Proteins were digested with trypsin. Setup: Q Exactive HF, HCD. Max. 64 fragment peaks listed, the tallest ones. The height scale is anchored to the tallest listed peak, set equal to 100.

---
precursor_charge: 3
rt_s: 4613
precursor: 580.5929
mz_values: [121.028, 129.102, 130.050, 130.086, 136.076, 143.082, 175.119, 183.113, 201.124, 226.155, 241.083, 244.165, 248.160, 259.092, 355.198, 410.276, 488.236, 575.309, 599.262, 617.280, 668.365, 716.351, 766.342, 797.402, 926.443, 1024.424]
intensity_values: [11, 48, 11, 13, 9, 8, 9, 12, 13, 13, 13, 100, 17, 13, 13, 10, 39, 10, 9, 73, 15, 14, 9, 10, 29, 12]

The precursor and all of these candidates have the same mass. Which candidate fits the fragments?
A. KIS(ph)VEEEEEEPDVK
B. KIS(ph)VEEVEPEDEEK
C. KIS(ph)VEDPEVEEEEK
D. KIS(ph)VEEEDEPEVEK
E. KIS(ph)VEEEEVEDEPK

E.

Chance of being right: 99%
Annotated peaks:
244.17,y2
617.28,y5
129.10,y1-H2O
488.24,y4
926.44,b8-H3PO4
668.37,b6-H3PO4
716.35,y6
355.20,y3-H2O
130.09,y1-NH3
241.08,int EE-H2O
259.09,int EE
226.16,y2-H2O
1024.42,b8
410.28,b4-H3PO4
797.40,b7-H3PO4
766.34,b6
599.26,y5-H2O